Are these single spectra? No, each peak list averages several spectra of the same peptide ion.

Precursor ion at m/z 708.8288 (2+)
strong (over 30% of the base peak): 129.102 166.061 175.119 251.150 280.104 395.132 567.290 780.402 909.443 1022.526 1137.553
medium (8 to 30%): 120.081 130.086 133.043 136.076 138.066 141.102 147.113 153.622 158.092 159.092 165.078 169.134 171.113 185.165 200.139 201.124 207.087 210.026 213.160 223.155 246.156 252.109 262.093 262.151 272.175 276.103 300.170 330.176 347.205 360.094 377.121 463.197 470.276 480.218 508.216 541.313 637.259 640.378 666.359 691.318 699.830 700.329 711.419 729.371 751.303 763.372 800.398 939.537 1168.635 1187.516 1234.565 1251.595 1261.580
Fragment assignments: 175.119 = y1, 246.156 = y2, 347.205 = y3, 567.290 = y5, 666.359 = y6, 780.402 = y7, 909.443 = y8, 1022.526 = y9, 1137.553 = y10, 1251.595 = y11, 166.061 = b1, 280.104 = b2, 395.132 = b3, 508.216 = b4, 637.259 = b5, 751.303 = b6, 158.092 = y1-NH3, 330.176 = y3-NH3, 763.372 = y7-NH3, 1234.565 = y11-NH3, 262.093 = b2-H2O, 377.121 = b3-H2O, 138.066 = a1, 252.109 = a2, 480.218 = a4, 699.830 = p-H2O++, 136.076 = imm Y, 700.329 = p-H2O++ iso1
Possible sequences:
  (fo)-HNDLENVGYTAR (confidence 0.99)
PTMs: formylation on the N-terminus; Chemical formula: C59H89N19O22; Intensity explained: 60%; Protein: Alanine--tRNA ligase (alaS, P00957); Protein positions: 75-86; Residues the ladder does not order: G8-Y9

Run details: The sample comes from Escherichia coli. Fragmented by HCD.